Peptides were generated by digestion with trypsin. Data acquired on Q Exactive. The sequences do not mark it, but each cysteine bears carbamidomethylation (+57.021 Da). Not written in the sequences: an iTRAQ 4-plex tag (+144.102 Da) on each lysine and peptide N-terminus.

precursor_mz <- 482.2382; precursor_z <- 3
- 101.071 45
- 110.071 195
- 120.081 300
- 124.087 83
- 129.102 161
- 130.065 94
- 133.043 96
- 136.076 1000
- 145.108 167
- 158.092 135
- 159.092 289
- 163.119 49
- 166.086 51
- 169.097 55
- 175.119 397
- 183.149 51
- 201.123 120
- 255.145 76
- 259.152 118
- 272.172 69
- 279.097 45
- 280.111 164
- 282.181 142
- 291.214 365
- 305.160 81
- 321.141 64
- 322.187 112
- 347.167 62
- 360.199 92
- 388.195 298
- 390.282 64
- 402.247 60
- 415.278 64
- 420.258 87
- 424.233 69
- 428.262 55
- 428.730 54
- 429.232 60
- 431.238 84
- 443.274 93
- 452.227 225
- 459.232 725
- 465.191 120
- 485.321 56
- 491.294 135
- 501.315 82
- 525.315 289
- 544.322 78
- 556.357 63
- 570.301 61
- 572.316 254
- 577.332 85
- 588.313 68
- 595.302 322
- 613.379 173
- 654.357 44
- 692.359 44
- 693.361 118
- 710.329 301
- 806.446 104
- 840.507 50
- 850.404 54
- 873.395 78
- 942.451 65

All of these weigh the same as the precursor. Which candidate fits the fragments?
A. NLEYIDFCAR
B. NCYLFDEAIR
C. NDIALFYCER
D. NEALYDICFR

Choice D (NEALYDICFR).

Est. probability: 0.99
Fragment ions: immonium Y (136.08), b3 (459.23), y1 (175.12), y4 (595.30), y5 (710.33), immonium F (120.08), b2 (388.20), b4 (572.32), intact tag (145.11), y1-NH3 (158.09), y3-NH3 (465.19), b1 (259.15), y2 (322.19), immonium C(cam) (133.04), a2 (360.20), a3 (431.24), y2-NH3 (305.16), a4 (544.32), y6 (873.40), b6 (850.40), internal-YD (279.10)